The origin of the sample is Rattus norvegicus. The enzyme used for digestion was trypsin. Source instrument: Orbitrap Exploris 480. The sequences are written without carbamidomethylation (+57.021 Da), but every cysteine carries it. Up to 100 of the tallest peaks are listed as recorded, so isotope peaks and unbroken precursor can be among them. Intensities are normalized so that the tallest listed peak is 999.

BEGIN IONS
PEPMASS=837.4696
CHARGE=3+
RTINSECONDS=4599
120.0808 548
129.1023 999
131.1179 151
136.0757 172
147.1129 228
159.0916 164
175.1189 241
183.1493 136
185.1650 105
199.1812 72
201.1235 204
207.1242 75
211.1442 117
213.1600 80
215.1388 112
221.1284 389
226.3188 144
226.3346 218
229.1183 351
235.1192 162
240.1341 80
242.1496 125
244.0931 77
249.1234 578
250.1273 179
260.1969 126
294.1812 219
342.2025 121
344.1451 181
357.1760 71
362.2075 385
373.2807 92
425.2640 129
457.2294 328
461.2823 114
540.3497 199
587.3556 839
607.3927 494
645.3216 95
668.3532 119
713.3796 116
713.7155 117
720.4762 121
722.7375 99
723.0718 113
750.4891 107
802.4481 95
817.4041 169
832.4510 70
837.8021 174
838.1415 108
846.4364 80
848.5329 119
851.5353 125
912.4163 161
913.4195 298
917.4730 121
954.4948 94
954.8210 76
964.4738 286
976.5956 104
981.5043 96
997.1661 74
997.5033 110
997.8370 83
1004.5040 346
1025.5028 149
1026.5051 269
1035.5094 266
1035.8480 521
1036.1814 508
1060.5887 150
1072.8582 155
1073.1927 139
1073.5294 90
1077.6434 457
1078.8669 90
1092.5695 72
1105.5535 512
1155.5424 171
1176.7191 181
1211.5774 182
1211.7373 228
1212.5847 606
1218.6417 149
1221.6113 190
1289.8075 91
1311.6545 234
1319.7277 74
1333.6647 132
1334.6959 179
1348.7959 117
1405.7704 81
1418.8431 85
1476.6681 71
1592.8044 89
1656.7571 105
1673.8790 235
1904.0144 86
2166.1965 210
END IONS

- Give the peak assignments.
  y1+ +K 147.1129, y2+ +L 260.1969, y3+ +L 373.2807, y5+ +PH 607.3927, y6+ +L 720.4762, y7+ +Q 848.5329, y8+ +Q 976.5956, y9+ +T 1077.6434, y10+ +V 1176.7191, y12+ +EL 1418.8431, b8+ 817.4041, b9+ +F 964.4738, b10+ +K 1092.5695, b11+ +E 1221.6113, b12+ +L 1334.6959, b17+ 1904.0144, y1-H2O+ 129.1023, int. ELV 342.2025, imm(F) 120.0808

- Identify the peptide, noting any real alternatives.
  KGSLSTNEFKELVTQQLPHLLK (very strong)
Probably mixed in: TFLVWINEEDHLR (2+), giving y1+ 175.1189, b2+ 249.1234, b3+ 362.2075, y3+ 425.2640, y7+ 912.4163, y8+ 1025.5028, y9+ 1211.5774